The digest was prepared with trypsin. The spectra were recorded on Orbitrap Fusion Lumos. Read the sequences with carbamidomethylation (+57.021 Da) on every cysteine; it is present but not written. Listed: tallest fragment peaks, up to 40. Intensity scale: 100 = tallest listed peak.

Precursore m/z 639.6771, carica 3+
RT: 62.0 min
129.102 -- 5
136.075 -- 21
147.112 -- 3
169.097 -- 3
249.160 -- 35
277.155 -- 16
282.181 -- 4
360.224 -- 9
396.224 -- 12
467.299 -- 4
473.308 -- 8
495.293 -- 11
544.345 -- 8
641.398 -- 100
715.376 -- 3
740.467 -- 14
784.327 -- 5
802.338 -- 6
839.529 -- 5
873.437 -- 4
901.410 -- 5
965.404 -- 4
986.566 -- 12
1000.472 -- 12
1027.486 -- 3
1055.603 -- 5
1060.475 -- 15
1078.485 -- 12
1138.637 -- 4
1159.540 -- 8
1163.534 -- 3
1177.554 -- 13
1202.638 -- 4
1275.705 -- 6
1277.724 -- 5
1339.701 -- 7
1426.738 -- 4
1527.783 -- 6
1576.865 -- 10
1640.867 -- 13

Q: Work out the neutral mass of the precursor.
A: (m/z − 1.00728) × 3 = 1916.009 Da.

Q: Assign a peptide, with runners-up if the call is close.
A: LYLTSHM[Oxidation]DTVVPAINVK
Estimated confidence: near certain, 99%

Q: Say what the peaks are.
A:
129.102,y1-H2O+
136.075,immonium Y
147.112,y1+
169.097,int(PA)
249.160,a2+
277.155,b2+
282.181,int(PAI)
360.224,y3+
396.224,int(PAIN)
473.308,y4+
495.293,int(PAINV)
544.345,y5+
641.398,y6+
715.376,b6+
740.467,y7+
839.529,y8+
1055.603,y10+
1060.475,b9-H2O+
1078.485,b9+
1138.637,y11-CH4SO+
1159.540,b10-H2O+
1177.554,b10+
1202.638,y11+
1275.705,y12-CH4SO+
1339.701,y12+
1426.738,y13+
1527.783,y14+
1576.865,y15-CH4SO+
1640.867,y15+

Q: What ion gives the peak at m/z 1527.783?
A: m/z 1527.783 is labelled y14+, which refers to the last 14 residues (TSHMDTVVPAINVK), charge 1+.

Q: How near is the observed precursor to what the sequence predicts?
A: Referenced to the computed m/z of 639.6765, the error is +0.9 ppm.

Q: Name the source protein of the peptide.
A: M20/M25/M40 family metallo-hydrolase (D7S40_03605, A0A641ABF2), residues 74 to 90 (not unique: other genes encoding it, 6).